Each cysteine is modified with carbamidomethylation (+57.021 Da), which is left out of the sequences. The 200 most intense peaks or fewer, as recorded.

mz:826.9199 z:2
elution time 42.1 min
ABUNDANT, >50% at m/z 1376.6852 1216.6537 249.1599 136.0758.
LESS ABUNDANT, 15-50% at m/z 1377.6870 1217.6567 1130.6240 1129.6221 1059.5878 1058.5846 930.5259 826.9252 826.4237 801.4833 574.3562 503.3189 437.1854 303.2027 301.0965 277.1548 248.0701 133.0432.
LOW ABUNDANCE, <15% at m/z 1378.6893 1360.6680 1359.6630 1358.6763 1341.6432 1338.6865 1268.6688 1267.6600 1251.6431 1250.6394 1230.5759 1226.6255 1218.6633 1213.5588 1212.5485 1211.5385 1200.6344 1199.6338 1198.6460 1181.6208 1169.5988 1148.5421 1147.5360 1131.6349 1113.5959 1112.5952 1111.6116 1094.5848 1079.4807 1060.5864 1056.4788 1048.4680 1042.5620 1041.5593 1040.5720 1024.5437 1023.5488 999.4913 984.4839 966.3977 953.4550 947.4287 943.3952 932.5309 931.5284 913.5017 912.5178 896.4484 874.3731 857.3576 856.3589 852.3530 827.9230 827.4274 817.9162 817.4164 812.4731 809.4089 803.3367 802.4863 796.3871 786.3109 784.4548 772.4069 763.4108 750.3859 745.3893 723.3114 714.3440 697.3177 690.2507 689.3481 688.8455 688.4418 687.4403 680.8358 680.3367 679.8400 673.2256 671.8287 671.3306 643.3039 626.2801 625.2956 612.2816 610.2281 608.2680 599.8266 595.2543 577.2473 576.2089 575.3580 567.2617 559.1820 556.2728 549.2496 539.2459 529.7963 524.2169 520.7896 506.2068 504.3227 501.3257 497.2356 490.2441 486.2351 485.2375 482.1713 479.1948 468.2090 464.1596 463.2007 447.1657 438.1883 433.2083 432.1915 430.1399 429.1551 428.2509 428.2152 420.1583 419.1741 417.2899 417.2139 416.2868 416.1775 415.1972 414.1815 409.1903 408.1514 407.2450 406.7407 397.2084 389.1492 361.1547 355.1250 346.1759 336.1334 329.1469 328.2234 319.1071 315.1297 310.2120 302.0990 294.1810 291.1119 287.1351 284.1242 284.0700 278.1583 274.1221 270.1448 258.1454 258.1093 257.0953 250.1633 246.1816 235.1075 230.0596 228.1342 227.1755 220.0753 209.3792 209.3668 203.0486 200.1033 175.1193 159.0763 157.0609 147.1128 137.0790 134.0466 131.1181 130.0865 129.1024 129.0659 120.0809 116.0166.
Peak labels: 147.1128 [y1 +K], 246.1816 [y2 +V], 303.2027 [y3 +G], 416.2868 [y4 +L], 503.3189 [y5 +S], 574.3562 [y6 +A], 687.4403 [y7 +L], 801.4833 [y8 +N], 930.5259 [y9 +E], 1058.5846 [y10 +Q], 529.7963 [y10++], 1129.6221 [y11 +A], 1216.6537 [y12 +S], 1376.6852 [y13 +C], 688.8455 [y13++], 745.3893 [y14++ +I], 277.1548 [b2 +YI], 437.1854 [b3 +C], 524.2169 [b4 +S], 595.2543 [b5 +A], 723.3114 [b6 +Q], 852.3530 [b7 +E], 966.3977 [b8 +N], 1079.4807 [b9 +L], 129.1024 [y1-H2O], 130.0865 [y1-NH3], 784.4548 [y8-NH3], 912.5178 [y9-H2O], 913.5017 [y9-NH3], 1040.5720 [y10-H2O], 1041.5593 [y10-NH3], 520.7896 [y10-H2O++], 1111.6116 [y11-H2O], 1112.5952 [y11-NH3], 1198.6460 [y12-H2O], 1199.6338 [y12-NH3], 599.8266 [y12-H2O++], 1358.6763 [y13-H2O], 1359.6630 [y13-NH3], 679.8400 [y13-H2O++], 419.1741 [b3-H2O], 506.2068 [b4-H2O], 577.2473 [b5-H2O], 249.1599 [a2], 409.1903 [a3], 567.2617 [a5], 826.9252 [p++], 159.0763 [internal SA], 200.1033 [internal AQ], 220.0753 [internal CS-CO], 228.1342 [internal NL], 230.0596 [internal CS-H2O], 248.0701 [internal CS], 258.1093 [internal QE], 258.1454 [internal SLG], 274.1221 [internal IC], 287.1351 [internal SAQ], 301.0965 [internal CSA-H2O], 319.1071 [internal CSA], 329.1469 [internal AQE], 361.1547 [internal ICS], 416.1775 [internal SAQE], 428.2152 [internal ENLA], 432.1915 [internal ICSA], 447.1657 [internal CSAQ], 485.2375 [internal QENL], 133.0432 [C(cam) immonium], 136.0758 [Y immonium], 134.0466 [C(cam) immonium M+1], 137.0790 [Y immonium M+1], 250.1633 [a2 M+1], 278.1583 [b2 M+1], 302.0990 [internal CSA-H2O M+1], 417.2899 [y4 M+1], 438.1883 [b3 M+1], 504.3227 [y5 M+1], 575.3580 [y6 M+1], 680.3367 [y13-H2O++ M+1], 680.8358 [y13-H2O++ M+2], 688.4418 [y7 M+1], 689.3481 [y13++ M+1], 802.4863 [y8 M+1], 827.4274 [p++ M+1], 827.9230 [p++ M+2], 931.5284 [y9 M+1], 932.5309 [y9 M+2], 1042.5620 [y10-NH3 M+1], 1059.5878 [y10 M+1], 1060.5864 [y10 M+2], 1113.5959 [y11-NH3 M+1], 1130.6240 [y11 M+1], 1131.6349 [y11 M+2], 1200.6344 [y12-NH3 M+1], 1217.6567 [y12 M+1], 1218.6633 [y12 M+2], 1360.6680 [y13-NH3 M+1], 1377.6870 [y13 M+1], 1378.6893 [y13 M+2]
Matches: {"YICSAQENLASLGVK": "secure, 99%"}
Modifications: only the fixed ones; Formula: C71H117N19O24S; Monoisotopic mass: 1651.8240 Da; Precursor error: +0.8 ppm; Matched intensity: 84%; Source protein: Beta-ketoacyl-[acyl-carrier-protein] synthase III (fabH, P73951); Taxon: Synechocystis sp.

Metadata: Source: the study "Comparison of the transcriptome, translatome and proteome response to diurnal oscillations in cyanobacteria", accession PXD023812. Species sampled: Synechocystis sp. PCC 6803 substr. GT-I. Recorded for this sample: strain: PCC 6803 substrain GT-I; material: cells; medium: BG-11; setting: turbidostat photobioreactor, artificial day-night light regime, 7% CO2. The peptides come from proteins digested with trypsin. Instrument: Q Exactive HF, HCD.